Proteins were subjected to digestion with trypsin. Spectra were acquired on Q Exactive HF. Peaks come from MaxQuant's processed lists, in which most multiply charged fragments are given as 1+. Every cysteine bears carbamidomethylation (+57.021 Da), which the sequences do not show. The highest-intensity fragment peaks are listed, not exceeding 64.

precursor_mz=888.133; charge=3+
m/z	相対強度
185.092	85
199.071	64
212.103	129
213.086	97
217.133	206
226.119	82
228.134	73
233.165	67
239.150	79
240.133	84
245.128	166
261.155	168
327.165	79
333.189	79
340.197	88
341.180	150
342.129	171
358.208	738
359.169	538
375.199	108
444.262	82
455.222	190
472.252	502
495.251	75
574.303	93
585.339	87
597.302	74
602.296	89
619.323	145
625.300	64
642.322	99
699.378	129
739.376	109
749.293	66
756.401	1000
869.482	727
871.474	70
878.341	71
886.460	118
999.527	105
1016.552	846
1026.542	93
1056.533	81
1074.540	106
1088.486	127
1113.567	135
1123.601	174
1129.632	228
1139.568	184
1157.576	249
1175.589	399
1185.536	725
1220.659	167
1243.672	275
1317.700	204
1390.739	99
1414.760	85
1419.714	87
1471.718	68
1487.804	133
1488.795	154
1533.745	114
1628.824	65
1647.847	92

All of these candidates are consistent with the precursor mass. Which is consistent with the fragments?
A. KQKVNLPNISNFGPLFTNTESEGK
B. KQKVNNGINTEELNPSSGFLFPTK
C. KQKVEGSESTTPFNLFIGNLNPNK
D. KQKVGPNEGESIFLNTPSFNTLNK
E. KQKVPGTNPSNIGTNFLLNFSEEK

C

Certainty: firm, 99%
Peaks accounted for: y7 = 756.401 | y9 = 1016.552 | y3 = 358.208 | y8 = 869.482 | int. PFN = 359.169 | y4 = 472.252 | b11 = 1175.589 | y11 = 1243.672 | b11-H2O = 1157.576 | y10 = 1129.632 | int. PF-CO = 217.133 | y4-NH3 = 455.222 | y21++ = 1139.568 | y2 = 261.155 | int. PF = 245.128 | y13 isotope = 1488.795 | y3-NH3 = 341.180 | int. PFNLF = 619.323 | y13 = 1487.804 | int. NP = 212.103 | y6 = 699.378 | b8 = 886.460 | b14 = 1533.745 | y7-NH3 = 739.376 | int. FNL = 375.199 | b10 = 1074.540 | y9-NH3 = 999.527 | y12 = 1390.739 | y3-H2O = 340.197 | y5 = 585.339 | b13 = 1419.714 | b2-NH3 = 240.133 | b10-H2O = 1056.533 | b2-H2O = 239.150 | int. NL = 228.134 | b15-H2O = 1628.824